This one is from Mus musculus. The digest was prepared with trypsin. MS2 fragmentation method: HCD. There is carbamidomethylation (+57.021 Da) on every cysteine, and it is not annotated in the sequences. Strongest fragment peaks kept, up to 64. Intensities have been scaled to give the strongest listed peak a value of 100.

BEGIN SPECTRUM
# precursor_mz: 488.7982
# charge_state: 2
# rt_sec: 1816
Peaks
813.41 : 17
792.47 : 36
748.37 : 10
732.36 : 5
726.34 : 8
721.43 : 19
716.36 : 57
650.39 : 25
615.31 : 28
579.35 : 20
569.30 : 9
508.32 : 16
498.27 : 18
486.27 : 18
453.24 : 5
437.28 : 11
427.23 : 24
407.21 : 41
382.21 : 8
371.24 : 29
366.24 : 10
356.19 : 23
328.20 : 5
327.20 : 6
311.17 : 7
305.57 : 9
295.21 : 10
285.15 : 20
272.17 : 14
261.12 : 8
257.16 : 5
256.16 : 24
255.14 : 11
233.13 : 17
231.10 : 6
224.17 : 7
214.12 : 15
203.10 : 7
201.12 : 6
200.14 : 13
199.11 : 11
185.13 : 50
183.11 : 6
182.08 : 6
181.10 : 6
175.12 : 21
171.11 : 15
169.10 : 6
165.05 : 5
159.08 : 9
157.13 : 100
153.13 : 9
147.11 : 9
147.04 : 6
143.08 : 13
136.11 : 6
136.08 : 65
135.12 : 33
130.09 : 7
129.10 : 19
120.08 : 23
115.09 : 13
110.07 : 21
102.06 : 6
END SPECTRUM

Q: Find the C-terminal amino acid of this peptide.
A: Lysine, symbol K.

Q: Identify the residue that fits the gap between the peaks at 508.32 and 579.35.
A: Taking the difference yields 71.03, in agreement with alanine (A), residue mass 71.04.

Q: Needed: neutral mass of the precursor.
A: Using (m/z − 1.00728) × 2, the mass is 975.582 Da.

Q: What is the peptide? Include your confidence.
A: AAIAAAAAAAAK[+6.0201] (prob. 0.99)

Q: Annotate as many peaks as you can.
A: 153.13 (y1), 224.17 (y2), 295.21 (y3), 366.24 (y4), 437.28 (y5), 508.32 (y6), 579.35 (y7), 650.39 (y8), 721.43 (y9), 143.08 (b2), 256.16 (b3), 327.20 (b4), 135.12 (y1-H2O), 136.11 (y1-NH3), 115.09 (a2)

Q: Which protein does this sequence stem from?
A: Large ribosomal subunit protein eL14 (Rpl14-ps1, Q569Z0), residues 148 to 159.

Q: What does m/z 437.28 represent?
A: The identity of the m/z 437.28 peak is y5: the last 5 residues (AAAAK), charge 1+.

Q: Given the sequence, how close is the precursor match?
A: The error is +1.0 ppm relative to the theoretical m/z of 488.7977.

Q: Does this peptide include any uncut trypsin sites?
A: Missed sites: 0.